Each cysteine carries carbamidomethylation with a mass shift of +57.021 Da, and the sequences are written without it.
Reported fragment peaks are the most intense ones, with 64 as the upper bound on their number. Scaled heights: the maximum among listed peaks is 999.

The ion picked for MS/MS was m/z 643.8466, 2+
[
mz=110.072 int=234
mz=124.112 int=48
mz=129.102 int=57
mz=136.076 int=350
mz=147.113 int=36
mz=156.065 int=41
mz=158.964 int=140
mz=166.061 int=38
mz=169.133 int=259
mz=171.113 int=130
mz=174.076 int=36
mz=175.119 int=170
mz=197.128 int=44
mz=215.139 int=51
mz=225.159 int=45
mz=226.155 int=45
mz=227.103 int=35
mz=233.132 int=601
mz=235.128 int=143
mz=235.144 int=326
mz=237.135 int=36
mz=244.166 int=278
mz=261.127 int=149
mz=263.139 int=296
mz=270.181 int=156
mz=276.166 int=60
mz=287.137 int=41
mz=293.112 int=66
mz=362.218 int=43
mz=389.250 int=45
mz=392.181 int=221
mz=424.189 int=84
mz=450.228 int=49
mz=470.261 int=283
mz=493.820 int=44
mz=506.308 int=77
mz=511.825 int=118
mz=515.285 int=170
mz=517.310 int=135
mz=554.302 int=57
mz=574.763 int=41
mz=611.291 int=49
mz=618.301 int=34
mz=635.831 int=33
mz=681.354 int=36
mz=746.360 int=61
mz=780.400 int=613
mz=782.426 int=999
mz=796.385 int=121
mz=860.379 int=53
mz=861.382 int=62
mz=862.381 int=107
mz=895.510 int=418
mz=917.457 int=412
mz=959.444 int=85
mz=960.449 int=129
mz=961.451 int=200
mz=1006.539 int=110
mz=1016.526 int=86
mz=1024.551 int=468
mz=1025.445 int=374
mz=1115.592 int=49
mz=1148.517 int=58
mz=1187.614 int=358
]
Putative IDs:
1) VYEIHQQITR [99%]
Mods: none
Calculated mass: 1285.6779 Da
Error: +0.6 ppm
Explained intensity: 43%
Cleavages seen: 8 of 9
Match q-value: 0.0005
Protein: Blue (type 1) copper domain-containing protein (NCAV_0833, A0A2K5AQU3)
Protein's organism: Candidatus Nitrosocaldus
Residues whose order the peaks leave open: H5-Q6
Annotated peaks: imm H (110.072), imm Y (136.076), y1 (175.119), int. IT-H2O (197.128), int. IT (215.139), a2 (235.144), b2 (263.139), y2 (276.166), int. YE (293.112), y3 (389.250), b3 (392.181), y4 (517.310), y6 (782.426), y7 (895.510), y8-H2O (1006.539), y8 (1024.551), y9 (1187.614)

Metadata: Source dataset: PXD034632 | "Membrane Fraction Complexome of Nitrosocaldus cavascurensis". The sample was prepared from Candidatus Nitrosocaldus cavascurensis. Cleaved with trypsin. Acquisition instrument: Q Exactive HF. Fragments with a clear isotope pattern were recalculated as singly charged ions.